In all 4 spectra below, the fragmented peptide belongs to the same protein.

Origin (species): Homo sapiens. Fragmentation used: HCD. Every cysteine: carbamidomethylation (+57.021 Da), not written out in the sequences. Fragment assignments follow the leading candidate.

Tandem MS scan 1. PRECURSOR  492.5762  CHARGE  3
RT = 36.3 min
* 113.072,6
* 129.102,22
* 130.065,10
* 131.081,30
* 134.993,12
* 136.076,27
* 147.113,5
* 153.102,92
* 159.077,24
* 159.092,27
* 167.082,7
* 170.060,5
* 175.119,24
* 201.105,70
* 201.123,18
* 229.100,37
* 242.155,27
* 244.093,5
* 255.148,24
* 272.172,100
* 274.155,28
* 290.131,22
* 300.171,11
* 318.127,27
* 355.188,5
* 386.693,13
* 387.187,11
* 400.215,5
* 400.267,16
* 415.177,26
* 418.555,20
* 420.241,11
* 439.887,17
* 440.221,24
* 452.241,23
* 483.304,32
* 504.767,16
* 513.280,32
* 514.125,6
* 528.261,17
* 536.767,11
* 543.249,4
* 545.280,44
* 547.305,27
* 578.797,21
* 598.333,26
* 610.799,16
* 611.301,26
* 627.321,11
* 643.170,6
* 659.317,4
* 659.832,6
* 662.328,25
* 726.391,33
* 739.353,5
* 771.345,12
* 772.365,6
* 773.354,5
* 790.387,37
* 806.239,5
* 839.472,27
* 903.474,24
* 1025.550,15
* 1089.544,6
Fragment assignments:
y1 +R: 175.12
y2 +P: 272.17
y3 +K: 400.27
y4 +M(ox): 547.31
y4^2: 274.16
y5 +D: 662.33
y6 +Q: 790.39
y7 +L: 903.47
y7^2: 452.24
y8 +W: 1089.54
y8^2: 545.28
y9^2 +M: 610.80
y10^3 +P: 439.89
b2 +AS: 159.08
y2-17: 255.15
y4-64: 483.30
y4-64^2: 242.16
y5-64: 598.33
y6-64: 726.39
y6-17: 773.35
y6-18^2: 386.69
y6-17^2: 387.19
y7-64: 839.47
y7-64^2: 420.24
y8-64: 1025.55
y8-64^2: 513.28
y8-17^2: 536.77
y9-64^2: 578.80
a2: 131.08
internal PMW: 415.18
internal PMWL: 528.26
internal PMWLQD: 771.35
Imm-W: 159.09
y10^3 13C: 440.22
Candidate: ASPMWLQDM(ox)KPR, very high

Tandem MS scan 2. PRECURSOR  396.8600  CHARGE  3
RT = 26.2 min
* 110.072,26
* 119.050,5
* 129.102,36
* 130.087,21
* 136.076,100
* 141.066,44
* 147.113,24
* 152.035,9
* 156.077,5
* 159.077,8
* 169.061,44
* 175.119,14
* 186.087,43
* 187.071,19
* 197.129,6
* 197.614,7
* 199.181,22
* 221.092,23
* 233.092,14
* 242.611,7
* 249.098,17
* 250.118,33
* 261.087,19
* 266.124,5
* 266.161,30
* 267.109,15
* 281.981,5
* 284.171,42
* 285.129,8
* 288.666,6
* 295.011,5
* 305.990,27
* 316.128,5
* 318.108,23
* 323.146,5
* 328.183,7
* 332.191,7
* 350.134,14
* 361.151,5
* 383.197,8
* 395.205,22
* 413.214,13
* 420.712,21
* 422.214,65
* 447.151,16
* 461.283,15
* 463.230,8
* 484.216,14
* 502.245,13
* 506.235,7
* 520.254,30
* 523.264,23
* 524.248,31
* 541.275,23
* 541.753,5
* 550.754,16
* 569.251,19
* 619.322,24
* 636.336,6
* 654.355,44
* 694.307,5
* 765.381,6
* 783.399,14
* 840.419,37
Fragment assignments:
y1 +K: 147.11
y2 +H: 284.17
y3 +E: 413.21
y4 +Q: 541.28
y5 +L: 654.36
y6 +E: 783.40
y7 +G: 840.42
y7^2: 420.71
y8^2 +Y: 502.25
b2 +AN: 186.09
y1-18: 129.10
y1-17: 130.09
y2-18: 266.16
y3-18: 395.21
y4-18: 523.26
y4-17: 524.25
y6-18: 765.38
y6-18^2: 383.20
y9-17^2: 550.75
b2-17: 169.06
internal GE-28: 159.08
internal GE: 187.07
internal YG: 221.09
internal EH-18: 249.10
internal EH: 267.11
internal YGE: 350.13
Imm-H: 110.07
Imm-Y: 136.08
Candidate: ANYGELQEHK, very high

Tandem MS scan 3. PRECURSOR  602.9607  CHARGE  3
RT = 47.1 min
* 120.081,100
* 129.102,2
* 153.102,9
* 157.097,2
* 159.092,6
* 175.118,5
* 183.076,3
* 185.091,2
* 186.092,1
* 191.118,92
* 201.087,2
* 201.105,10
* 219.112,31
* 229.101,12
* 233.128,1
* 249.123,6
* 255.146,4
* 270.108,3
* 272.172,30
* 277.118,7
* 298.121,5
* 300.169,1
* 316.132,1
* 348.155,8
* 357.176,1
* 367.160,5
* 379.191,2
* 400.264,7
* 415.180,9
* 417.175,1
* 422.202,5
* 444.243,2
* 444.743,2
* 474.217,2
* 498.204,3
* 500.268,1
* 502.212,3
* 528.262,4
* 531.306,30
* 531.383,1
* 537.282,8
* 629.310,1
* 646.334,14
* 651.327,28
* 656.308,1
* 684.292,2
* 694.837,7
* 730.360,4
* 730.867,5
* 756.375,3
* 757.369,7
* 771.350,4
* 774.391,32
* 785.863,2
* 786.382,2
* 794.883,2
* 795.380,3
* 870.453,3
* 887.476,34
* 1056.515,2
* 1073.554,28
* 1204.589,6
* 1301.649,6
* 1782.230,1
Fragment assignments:
y1 +R: 175.12
y2 +P: 272.17
y3 +K: 400.26
y4 +M: 531.31
y5 +D: 646.33
y6 +Q: 774.39
y7 +L: 887.48
y7^2: 444.24
y8 +W: 1073.55
y8^2: 537.28
y9 +M: 1204.59
y10 +P: 1301.65
y10^2: 651.33
y11^2 +S: 694.84
y12^2 +A: 730.36
y13^2 +E: 794.88
b2 +AF: 219.11
b3 +E: 348.16
y2-17: 255.15
y5-17: 629.31
y6-18: 756.38
y6-17: 757.37
y6-17^2: 379.19
y7-17: 870.45
a2: 191.12
internal SP-28: 157.10
internal EA-18: 183.08
internal SP: 185.09
internal EA: 201.09
internal PM-28: 201.11
internal PM: 229.10
internal FE-28: 249.12
internal FE: 277.12
internal SPM-18: 298.12
internal WL: 300.17
internal SPM: 316.13
internal LQD: 357.18
internal PMW: 415.18
internal SPMW: 502.21
internal PMWL: 528.26
internal PMWLQD: 771.35
Imm-F: 120.08
Imm-W: 159.09
y7^2 13C: 444.74
y12^2 13C: 730.87
y13^2 13C: 795.38
Candidate: AFEASPMWLQDMKPR, very high

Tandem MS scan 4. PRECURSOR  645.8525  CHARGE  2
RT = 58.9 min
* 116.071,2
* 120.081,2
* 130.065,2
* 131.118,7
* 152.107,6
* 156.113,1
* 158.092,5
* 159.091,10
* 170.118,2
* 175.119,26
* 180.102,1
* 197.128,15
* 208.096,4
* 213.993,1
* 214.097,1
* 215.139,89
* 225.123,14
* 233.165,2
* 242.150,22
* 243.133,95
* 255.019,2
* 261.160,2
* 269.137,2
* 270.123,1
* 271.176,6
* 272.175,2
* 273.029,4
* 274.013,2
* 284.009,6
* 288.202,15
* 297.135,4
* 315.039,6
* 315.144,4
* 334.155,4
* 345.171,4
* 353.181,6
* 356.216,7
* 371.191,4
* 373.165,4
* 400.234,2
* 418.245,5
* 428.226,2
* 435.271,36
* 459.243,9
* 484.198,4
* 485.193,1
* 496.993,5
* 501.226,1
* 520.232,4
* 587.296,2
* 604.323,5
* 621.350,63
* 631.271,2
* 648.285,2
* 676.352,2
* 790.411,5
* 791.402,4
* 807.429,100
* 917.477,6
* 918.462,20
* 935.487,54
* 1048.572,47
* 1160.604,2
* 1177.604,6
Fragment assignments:
y1 +R: 175.12
y2 +L: 288.20
y3 +F: 435.27
y4 +W: 621.35
y5 +W: 807.43
y6 +Q: 935.49
y7 +I: 1048.57
y8 +E: 1177.60
b2 +LE: 243.13
b3 +I: 356.22
y1-17: 158.09
y2-17: 271.18
y3-17: 418.25
y4-17: 604.32
y6-17: 918.46
b2-18: 225.12
a2: 215.14
internal FL-28: 233.17
internal IQ: 242.15
internal FL: 261.16
internal QW: 315.14
internal WF: 334.16
internal WW-28: 345.17
internal EIQ-18: 353.18
internal EIQ: 371.19
internal WW: 373.17
internal IQW: 428.23
internal QWW: 501.23
internal WWF: 520.23
Imm-F: 120.08
Imm-W: 159.09
Candidate: LEIQWWFLR, very high

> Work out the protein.
V-set and transmembrane domain-containing protein 2A (VSTM2A, Q8TAG5).

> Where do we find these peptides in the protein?
LEIQWWFLR (59-67), ANYGELQEHK (132-141), AFEASPMWLQDMKPR (159-173), ASPMWLQDMKPR (162-173).

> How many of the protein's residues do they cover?
14% of the sequence (34 out of 236 residues).